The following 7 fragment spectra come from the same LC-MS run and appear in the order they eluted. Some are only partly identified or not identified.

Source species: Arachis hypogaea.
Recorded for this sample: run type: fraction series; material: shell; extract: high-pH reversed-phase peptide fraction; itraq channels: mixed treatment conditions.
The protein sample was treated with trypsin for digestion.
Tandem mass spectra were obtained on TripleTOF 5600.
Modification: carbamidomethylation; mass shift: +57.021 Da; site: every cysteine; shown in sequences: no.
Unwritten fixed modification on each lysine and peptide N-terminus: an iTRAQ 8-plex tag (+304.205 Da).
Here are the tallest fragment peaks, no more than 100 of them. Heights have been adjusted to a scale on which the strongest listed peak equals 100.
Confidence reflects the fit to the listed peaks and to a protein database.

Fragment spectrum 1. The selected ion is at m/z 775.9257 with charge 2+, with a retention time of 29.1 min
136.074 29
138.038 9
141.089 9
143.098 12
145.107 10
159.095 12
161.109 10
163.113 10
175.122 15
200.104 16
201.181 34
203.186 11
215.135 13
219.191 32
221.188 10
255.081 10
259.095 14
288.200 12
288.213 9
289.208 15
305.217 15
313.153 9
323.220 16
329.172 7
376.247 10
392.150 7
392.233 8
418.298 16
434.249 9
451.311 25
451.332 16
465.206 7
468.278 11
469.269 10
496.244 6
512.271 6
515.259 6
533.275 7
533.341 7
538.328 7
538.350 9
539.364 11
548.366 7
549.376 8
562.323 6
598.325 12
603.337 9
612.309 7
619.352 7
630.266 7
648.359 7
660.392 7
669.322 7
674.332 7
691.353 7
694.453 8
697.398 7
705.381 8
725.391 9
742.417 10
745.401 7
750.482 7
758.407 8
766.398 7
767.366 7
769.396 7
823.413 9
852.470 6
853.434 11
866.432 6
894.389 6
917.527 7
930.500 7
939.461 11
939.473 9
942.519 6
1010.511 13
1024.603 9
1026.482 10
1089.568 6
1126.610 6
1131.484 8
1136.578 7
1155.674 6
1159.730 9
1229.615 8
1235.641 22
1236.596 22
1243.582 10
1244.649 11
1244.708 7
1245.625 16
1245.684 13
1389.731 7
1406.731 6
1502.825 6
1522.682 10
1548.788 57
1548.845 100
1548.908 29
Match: unknown

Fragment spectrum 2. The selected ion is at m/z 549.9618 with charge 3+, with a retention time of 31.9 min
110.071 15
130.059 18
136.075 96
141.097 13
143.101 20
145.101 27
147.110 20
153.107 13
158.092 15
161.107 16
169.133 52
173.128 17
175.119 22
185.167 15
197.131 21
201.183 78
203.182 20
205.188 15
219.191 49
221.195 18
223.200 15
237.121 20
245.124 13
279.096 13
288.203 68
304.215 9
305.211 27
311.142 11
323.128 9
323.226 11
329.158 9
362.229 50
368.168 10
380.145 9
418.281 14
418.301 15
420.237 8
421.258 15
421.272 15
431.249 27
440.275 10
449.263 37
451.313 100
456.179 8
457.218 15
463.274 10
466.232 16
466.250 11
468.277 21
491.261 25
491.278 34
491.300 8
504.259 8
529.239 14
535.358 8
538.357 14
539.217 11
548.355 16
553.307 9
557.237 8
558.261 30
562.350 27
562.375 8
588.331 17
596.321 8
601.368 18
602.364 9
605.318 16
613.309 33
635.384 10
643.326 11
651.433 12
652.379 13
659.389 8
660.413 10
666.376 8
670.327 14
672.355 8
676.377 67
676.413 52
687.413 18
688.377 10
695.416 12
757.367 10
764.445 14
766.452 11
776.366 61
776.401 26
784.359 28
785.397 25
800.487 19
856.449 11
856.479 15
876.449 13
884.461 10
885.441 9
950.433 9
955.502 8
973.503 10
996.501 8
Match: GSLNPVYFGFSR (fairly high, 95%)
Residues whose order the peaks leave open: P5-V6, G9-S11
Marked peaks:
immonium Y	136.075
y1-NH3	158.092
y1	175.119
y2-NH3	245.124
whole tag	305.211
b1	362.229
a2	421.272
b2-H2O	431.249
b2	449.263
y4	466.232
b3	562.350
y5	613.309
b4	676.377
y6	776.366

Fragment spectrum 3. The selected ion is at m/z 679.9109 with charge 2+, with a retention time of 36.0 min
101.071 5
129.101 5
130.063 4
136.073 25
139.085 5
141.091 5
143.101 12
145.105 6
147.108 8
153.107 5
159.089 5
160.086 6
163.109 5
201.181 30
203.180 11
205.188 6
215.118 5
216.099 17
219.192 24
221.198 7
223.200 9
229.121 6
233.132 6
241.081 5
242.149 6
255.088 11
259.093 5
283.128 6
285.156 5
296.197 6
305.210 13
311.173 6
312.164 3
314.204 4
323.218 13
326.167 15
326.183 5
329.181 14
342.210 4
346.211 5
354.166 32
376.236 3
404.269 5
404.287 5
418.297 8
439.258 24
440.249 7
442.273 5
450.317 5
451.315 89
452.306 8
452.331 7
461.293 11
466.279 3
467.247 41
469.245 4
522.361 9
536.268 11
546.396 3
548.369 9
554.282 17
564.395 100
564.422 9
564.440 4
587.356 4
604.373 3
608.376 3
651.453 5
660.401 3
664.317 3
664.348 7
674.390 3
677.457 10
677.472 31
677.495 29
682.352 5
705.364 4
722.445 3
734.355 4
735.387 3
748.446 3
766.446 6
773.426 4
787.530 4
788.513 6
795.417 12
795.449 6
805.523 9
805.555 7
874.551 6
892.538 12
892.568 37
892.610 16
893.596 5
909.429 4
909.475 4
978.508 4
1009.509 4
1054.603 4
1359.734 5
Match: none found

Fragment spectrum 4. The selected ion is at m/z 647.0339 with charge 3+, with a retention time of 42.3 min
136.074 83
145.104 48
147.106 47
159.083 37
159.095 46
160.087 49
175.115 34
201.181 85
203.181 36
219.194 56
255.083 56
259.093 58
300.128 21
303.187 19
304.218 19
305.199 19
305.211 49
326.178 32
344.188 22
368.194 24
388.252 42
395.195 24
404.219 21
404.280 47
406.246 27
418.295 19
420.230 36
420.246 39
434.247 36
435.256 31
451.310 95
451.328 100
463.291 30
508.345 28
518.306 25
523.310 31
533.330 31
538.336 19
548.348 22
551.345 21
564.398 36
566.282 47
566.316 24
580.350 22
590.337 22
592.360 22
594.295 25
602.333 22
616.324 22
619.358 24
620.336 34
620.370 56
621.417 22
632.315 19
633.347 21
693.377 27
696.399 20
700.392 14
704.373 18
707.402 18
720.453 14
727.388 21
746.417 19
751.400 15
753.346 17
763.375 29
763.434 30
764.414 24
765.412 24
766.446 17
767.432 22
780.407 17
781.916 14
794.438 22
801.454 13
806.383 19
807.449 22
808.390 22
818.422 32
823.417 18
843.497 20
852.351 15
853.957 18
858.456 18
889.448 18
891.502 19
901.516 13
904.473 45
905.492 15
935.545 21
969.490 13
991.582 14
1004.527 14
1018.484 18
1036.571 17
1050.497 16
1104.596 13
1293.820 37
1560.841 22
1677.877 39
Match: unassigned

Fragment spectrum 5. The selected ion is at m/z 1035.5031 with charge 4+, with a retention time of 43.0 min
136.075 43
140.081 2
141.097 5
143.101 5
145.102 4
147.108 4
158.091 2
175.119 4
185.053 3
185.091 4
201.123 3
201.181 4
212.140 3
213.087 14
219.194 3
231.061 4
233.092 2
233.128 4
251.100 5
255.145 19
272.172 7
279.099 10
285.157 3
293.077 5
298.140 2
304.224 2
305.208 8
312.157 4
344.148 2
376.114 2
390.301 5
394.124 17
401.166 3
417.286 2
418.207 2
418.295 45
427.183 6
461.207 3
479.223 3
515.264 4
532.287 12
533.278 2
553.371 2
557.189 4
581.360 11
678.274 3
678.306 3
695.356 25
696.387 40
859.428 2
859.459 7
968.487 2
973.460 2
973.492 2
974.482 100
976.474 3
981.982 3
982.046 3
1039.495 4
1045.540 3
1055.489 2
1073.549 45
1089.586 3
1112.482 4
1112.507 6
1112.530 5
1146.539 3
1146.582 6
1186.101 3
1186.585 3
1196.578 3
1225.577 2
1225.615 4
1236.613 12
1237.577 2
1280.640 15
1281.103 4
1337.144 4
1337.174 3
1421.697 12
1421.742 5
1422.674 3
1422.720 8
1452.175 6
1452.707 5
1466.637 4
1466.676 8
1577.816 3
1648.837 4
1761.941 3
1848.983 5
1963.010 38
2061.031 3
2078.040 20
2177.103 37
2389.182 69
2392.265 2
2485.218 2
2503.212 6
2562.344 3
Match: IYDYDVYNDLGNPDVDNSLARPVLGGSSEYPYPR picked at isotope +1 (fairly high, 90%)
Residues whose order the peaks leave open: N8-D9, P22-V23, G26-E29, P31-Y32
Marked peaks:
immonium Y	136.075
y1-NH3	158.091
y1	175.119
internal PD-CO	185.091
internal SL	201.123
internal PD	213.087
y2-NH3	255.145
y2	272.172
internal YD	279.099
internal LGN	285.157
internal PDV	312.157
a1	390.301
internal DYD	394.124
y3-NH3	418.207
b1	418.295
internal PDVD	427.183
y4-NH3	515.264
y4	532.287
a2	553.371
internal YDYD	557.189
b2	581.360
y5	695.356
b3	696.387
b4	859.459
y18-NH3^2	973.492
b5	974.482
y9	1055.489
b6	1073.549
y10	1112.507
y21^2	1146.582
y22-H2O^2	1186.101
y22-NH3^2	1186.585
y11	1225.577
b7	1236.613
y24^2	1280.640
y25^2	1337.174
y13	1421.697
y14	1577.816
y15	1648.837
y16	1761.941
y17	1848.983
y18	1963.010
y19-NH3	2061.031
y19	2078.040
y20	2177.103
y22	2389.182
y23-H2O	2485.218
y23	2503.212

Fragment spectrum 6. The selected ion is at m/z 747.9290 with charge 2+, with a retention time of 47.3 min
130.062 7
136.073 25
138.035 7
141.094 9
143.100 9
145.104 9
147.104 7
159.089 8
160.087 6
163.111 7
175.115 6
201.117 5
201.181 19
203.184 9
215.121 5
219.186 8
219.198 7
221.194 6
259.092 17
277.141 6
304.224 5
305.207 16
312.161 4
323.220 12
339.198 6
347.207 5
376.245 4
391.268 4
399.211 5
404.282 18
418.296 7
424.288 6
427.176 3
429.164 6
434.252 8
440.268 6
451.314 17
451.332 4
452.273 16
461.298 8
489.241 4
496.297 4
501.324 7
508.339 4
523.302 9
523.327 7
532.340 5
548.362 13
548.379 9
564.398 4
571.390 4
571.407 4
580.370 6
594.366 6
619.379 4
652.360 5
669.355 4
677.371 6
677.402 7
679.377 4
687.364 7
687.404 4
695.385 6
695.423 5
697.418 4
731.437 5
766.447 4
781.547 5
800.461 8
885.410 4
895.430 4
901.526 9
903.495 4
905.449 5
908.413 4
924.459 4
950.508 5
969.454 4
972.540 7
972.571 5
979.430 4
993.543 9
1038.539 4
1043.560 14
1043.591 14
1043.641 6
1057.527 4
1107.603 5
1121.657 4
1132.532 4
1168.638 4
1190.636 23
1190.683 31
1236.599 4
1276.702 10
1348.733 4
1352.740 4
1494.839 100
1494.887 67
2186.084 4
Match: FAATLGELVGGR (low, 55%); else something unlisted (low, 45%)
Marked peaks:
a1	424.288
b1	452.273
y5	501.324
b2	523.327
b3	594.366
y7-H2O	669.355
b4-H2O	677.402
b4	695.423
y8	800.461
y9	901.526
y10	972.540
y11	1043.591

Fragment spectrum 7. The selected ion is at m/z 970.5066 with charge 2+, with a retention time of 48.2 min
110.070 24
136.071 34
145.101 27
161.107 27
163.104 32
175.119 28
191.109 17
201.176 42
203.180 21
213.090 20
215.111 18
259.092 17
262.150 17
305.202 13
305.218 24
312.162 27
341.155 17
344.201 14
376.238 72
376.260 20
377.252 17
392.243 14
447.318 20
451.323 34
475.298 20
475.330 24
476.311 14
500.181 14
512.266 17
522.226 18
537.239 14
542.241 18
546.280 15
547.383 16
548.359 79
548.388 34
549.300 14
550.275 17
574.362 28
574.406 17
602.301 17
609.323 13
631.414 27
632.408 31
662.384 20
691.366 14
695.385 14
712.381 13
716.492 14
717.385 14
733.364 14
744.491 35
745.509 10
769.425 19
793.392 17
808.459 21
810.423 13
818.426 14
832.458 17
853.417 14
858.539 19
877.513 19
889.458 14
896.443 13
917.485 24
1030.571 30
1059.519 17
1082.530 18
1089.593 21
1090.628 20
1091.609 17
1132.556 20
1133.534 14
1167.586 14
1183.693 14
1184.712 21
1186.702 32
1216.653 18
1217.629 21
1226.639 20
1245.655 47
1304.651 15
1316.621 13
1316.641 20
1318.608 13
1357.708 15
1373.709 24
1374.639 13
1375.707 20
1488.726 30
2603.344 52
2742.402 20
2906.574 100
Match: none found